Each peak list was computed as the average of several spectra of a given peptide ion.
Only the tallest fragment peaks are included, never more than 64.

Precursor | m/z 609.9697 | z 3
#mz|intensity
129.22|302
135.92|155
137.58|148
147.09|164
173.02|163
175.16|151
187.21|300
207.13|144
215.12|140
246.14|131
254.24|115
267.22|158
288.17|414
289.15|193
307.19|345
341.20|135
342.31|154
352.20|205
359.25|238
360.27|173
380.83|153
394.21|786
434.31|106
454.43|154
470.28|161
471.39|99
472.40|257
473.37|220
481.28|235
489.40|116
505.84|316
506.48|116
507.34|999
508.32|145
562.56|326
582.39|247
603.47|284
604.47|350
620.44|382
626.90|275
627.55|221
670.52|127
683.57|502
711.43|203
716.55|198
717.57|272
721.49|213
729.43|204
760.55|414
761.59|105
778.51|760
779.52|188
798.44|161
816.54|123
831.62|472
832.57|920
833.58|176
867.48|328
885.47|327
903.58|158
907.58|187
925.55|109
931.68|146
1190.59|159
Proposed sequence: TLHETFSSFGTILSC(cam)K (0.99)
Modifications: carbamidomethylation on C15
Marked peaks: 129.22 (y1-H2O); 147.09 (y1); 187.21 (a2); 215.12 (b2); 254.24 (y4^2+); 307.19 (y2); 352.20 (b3); 394.21 (y3); 454.43 (y8-H2O^2+); 481.28 (b4); 507.34 (y4); 508.32 (y4 13C); 582.39 (b5); 620.44 (y5); 711.43 (b6-H2O); 721.49 (y6); 729.43 (b6); 778.51 (y7); 779.52 (y7 13C); 798.44 (b7-H2O or y14-H2O^2+); 816.54 (b7); 832.57 (b15-H2O^2+); 885.47 (b8-H2O); 903.58 (b8); 907.58 (y8-H2O); 925.55 (y8); 1190.59 (b11-H2O)

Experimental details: The biological source of the sample is Zea mays. Spectra were acquired by HCD fragmentation. Low-resolution MS/MS; allow 0.5 m/z on fragment masses.